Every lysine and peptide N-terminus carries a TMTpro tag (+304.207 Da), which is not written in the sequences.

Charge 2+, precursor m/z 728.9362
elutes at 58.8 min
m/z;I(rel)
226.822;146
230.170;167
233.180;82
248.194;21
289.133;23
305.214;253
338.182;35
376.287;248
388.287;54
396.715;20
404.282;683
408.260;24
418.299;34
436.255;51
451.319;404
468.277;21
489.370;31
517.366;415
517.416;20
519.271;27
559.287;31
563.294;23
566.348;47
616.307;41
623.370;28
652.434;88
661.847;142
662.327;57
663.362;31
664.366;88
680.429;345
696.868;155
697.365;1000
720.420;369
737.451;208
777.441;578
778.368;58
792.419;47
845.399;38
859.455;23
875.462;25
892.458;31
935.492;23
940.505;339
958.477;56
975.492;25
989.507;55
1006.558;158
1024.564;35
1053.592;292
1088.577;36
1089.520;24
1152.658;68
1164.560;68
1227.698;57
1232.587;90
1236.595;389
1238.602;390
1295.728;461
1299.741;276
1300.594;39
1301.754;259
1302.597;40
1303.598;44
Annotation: 451.319 = y1 +K; 566.348 = y2 +D; 623.370 = y3 +G; 720.420 = y4 +P; 777.441 = y5 +G; 940.505 = y6 +Y; 1053.592 = y7 +L; 404.282 = b1 +V; 517.366 = b2 +L; 680.429 = b3 +Y; 737.451 = b4 +G; 1006.558 = b7 +PGD; 376.287 = a1; 489.370 = a2; 652.434 = a3; 305.214 = tag ion
Peptide candidates:
  VLYGPGDK, probability 0.99
Formula: C55[13C]14H111N11[15N]4O18; Precursor mass error: -0.3 ppm; Matched intensity: 48%; Bonds covered: 7 of 7; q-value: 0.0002; From protein: AMP-ligase (Bd3151, Q6MIK4); Position in protein: 390-397; Taxon: Bdellovibrio bacteriovorus; Neutral mass: 1455.858 Da; Order taken from the database: none

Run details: Sample source (organism): Bdellovibrio bacteriovorus HD100. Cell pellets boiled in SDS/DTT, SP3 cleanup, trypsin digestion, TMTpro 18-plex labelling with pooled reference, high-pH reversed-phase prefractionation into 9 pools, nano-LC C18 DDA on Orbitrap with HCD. Digestion was done with trypsin. Measured on Orbitrap Fusion Lumos.